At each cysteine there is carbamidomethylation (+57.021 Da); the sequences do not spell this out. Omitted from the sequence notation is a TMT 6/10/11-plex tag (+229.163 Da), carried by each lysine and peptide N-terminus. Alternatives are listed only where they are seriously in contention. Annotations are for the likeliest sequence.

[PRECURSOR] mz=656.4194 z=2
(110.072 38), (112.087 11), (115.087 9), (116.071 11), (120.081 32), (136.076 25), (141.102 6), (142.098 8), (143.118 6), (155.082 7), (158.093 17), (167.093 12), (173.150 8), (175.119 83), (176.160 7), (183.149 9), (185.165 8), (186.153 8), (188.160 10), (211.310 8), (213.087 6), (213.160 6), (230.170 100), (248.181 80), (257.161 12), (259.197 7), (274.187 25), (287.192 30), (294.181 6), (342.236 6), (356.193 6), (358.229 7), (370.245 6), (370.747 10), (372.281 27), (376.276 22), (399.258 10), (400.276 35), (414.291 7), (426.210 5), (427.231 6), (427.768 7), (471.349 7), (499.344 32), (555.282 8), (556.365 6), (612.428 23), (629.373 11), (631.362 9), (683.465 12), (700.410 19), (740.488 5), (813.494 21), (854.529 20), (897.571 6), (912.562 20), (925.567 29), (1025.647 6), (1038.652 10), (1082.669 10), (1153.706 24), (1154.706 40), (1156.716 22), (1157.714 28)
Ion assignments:
| m/z | ion |
|---|---|
| 175.119 | y1 +R |
| 274.187 | y2 +V |
| 629.373 | y7 |
| 700.410 | y8 +A |
| 813.494 | y9 +L |
| 912.562 | y10 +V |
| 1025.647 | y11 +I |
| 287.192 | b1 +G |
| 400.276 | b2 +I |
| 499.344 | b3 +V |
| 612.428 | b4 +L |
| 683.465 | b5 +A |
| 740.488 | b6 +G |
| 854.529 | b8 +GG |
| 925.567 | b9 +A |
| 1038.652 | b10 +L |
| 158.093 | y1-NH3 |
| 257.161 | y2-NH3 |
| 370.245 | y3-NH3 |
| 259.197 | a1 |
| 372.281 | a2 |
| 471.349 | a3 |
| 897.571 | a9 |
| 185.165 | int. IV-CO |
| 213.160 | int. IV |
| 112.087 | Imm-R-NH3 |
| 230.170 | intact tag |
Putative peptide: GIVLAGGGALVR (near certain)
Mods: only the fixed ones
Chemical formula: C56[13C]4H107N16[15N]O15
Calculated mass: 1310.8237 Da
Mass error: +0.4 ppm
Matched intensity: 53%
Backbone bonds with an ion: 10 of 11
Source protein: Cell shape-determining protein MreB (mreB, Q31RI7)
Protein's organism: Synechococcus elongatus
Residues whose order the peaks leave open: none

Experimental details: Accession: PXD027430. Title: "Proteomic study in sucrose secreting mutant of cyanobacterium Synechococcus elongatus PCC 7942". Organism(s): Synechococcus elongatus PCC 7942 = FACHB-805. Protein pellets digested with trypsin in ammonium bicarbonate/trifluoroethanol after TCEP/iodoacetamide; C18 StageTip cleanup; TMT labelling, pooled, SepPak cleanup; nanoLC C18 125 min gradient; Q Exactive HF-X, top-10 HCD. Recorded for this sample: strain: PCC 7942. The peptides result from digestion with trypsin.